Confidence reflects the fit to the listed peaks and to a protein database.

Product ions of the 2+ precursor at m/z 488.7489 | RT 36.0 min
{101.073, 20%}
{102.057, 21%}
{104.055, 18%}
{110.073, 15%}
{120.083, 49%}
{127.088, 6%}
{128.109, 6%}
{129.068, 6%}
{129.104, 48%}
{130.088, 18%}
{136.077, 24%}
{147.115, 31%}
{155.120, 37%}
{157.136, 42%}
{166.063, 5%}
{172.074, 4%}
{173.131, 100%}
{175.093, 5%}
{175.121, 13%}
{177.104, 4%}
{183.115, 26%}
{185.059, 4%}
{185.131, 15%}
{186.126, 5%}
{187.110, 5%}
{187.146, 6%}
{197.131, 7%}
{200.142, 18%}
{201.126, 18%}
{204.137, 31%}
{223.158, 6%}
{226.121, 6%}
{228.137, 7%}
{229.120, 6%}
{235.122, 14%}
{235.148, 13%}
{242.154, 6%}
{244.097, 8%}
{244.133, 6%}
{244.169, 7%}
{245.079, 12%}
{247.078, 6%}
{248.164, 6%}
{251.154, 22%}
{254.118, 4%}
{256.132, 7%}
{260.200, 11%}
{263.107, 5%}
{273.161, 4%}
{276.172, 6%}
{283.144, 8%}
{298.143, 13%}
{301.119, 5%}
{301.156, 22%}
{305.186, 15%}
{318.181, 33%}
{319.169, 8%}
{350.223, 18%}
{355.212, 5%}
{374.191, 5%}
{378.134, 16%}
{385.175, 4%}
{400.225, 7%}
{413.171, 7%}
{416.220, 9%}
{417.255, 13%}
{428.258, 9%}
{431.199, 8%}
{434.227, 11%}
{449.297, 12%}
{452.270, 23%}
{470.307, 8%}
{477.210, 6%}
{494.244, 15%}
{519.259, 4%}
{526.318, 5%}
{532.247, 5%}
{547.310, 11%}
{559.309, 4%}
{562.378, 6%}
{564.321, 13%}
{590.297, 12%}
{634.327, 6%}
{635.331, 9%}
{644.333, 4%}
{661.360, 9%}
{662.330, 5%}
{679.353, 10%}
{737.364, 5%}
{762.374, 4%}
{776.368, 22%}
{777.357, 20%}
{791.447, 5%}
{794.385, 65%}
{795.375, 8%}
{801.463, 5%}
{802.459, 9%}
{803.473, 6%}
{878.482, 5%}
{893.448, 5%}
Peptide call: T[Dehydrated]VDDFVNGK - fairly confident, 85%
PTMs: dehydration on T1 | Theoretical neutral mass: 975.4662 Da | Mass error: +17.5 ppm | Share of listed intensity explained: 39% | Bonds covered: 8 of 8 | Protein: Zinc-dependent alcohol dehydrogenase family protein (KII88_01880, A0AB35FY11) | Protein positions: 314-322 | Organism: Leuconostoc gelidum
Ions assigned:
  147.115 y1
  204.137 y2
  318.181 y3
  417.255 y4
  564.321 y5
  679.353 y6
  794.385 y7
  893.448 y8
  183.115 b2
  298.143 b3
  413.171 b4
  129.104 y1-H2O
  130.088 y1-NH3
  186.126 y2-H2O
  187.110 y2-NH3
  301.156 y3-NH3
  400.225 y4-NH3
  662.330 y6-NH3
  776.368 y7-H2O
  777.357 y7-NH3
  155.120 a2
  385.175 a4
  378.134 DDF internal
  120.083 imm(F)

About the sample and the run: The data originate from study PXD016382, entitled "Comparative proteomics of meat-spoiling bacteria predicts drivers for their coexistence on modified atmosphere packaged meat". Conditions of this sample: material: bacterial cells; medium: meat simulation medium; time: exponential growth phase. Proteolysis was carried out with trypsin. Mass spectrometer Q Exactive HF-X, fragmentation HCD.